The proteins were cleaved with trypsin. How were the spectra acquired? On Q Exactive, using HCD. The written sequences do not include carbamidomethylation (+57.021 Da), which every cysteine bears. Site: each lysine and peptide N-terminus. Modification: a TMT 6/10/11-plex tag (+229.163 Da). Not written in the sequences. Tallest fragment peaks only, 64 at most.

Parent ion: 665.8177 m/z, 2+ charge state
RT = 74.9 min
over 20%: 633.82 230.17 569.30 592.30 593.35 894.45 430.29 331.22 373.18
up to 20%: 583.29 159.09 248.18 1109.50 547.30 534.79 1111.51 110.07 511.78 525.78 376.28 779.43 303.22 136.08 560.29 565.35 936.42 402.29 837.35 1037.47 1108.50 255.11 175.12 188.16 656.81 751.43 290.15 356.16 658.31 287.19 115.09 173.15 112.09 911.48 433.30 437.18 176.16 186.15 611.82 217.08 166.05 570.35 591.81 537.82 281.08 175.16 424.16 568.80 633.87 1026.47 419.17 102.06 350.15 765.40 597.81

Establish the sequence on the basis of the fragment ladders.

Neutral precursor mass: 1329.621 Da, from m/z 665.8177 at charge 2+.

y ions: C-terminus first, starting mass water plus a proton (19.018):
y1 166.05: +147.03 = M(+15.99)
y2 281.08: +115.03 = D
y3 437.18: +156.10 = R
What is left from the last y ion to MH+: 893.45 = an unresolved gap

The b-ion series, read from the N-terminus, with a start of 1.007 (one proton):
b1 331.22: +330.21 = T with the terminal +229.16
b2 430.29: +99.07 = V
b3 593.35: +163.06 = Y
b4 779.43: +186.08 = W
b5 894.45: +115.02 = D
Subtracting water and the last b ion from MH+: 418.17 = an unresolved gap

Matched to TVYWDRDM[Oxidation], 1329.623 Da calc.

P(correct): 0.99
Annotation: 166.05 = y1, 281.08 = y2, 437.18 = y3, 331.22 = b1, 430.29 = b2, 593.35 = b3, 779.43 = b4, 894.45 = b5, 525.78 = b6++, 583.29 = b7++, 102.06 = y1-CH4SO, 217.08 = y2-CH4SO, 373.18 = y3-CH4SO, 419.17 = y3-H2O, 837.35 = y6-CH4SO, 936.42 = y7-CH4SO, 303.22 = a1, 402.29 = a2, 565.35 = a3, 751.43 = a4, 633.82 = precursor-CH4SO++, 656.81 = precursor-H2O++, 112.09 = imm(R-NH3), 136.08 = imm(Y), 159.09 = imm(W), 230.17 = cleaved tag